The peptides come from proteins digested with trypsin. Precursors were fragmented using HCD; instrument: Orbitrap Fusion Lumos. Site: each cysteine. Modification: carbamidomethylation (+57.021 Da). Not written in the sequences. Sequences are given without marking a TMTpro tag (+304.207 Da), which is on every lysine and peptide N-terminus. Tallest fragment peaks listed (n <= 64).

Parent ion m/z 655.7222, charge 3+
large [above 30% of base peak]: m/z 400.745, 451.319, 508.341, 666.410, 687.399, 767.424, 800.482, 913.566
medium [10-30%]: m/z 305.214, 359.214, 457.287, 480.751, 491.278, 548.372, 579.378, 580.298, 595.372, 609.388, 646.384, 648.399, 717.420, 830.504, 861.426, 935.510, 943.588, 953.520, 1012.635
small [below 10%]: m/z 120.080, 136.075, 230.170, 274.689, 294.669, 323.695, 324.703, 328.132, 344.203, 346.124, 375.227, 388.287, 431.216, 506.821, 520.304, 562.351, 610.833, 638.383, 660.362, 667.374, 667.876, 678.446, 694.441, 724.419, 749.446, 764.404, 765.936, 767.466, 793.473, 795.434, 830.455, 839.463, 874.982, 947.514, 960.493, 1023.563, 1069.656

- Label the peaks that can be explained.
  451.319  y1
508.341  y2
609.388  y3
666.410  y4
953.520  y7
491.278  b2
687.399  b4
800.482  b5
913.566  b6
1012.635  b7
1069.656  b8
648.399  y4-H2O
324.703  y4-H2O 2+
749.446  y5-H2O
375.227  y5-H2O 2+
935.510  y7-H2O
305.214  whole tag

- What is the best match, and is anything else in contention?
  - GEPVLLVGETGTGK [near certain]